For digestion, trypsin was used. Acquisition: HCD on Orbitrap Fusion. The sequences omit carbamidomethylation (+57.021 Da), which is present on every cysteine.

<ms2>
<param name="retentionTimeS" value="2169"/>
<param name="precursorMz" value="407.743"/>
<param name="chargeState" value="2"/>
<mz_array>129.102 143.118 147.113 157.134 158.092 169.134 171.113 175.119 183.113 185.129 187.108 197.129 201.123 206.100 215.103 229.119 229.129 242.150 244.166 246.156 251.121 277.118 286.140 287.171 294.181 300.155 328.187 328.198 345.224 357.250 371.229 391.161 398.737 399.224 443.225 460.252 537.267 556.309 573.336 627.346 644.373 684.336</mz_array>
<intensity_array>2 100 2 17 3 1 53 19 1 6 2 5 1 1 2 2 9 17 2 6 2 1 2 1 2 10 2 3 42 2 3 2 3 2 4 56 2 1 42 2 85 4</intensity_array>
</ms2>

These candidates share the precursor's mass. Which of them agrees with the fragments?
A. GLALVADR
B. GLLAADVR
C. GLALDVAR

Best fit: C

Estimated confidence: near certain
Interpreted peaks: 143.118 a2, 157.134 internal LA-CO, 158.092 y1-NH3, 171.113 b2, 175.119 y1, 185.129 internal LA, 187.108 internal DV-CO, 201.123 internal LD-CO, 215.103 internal DV, 229.119 internal LD, 229.129 y2-NH3, 242.150 b3, 246.156 y2, 286.140 internal DVA, 287.171 y5^2, 300.155 internal ALD, 328.187 internal LDV, 328.198 y3-NH3, 345.224 y3, 398.737 precursor-H2O^2, 399.224 internal ALDV, 443.225 y4-NH3, 460.252 y4, 556.309 y5-NH3, 573.336 y5, 627.346 y6-NH3, 644.373 y6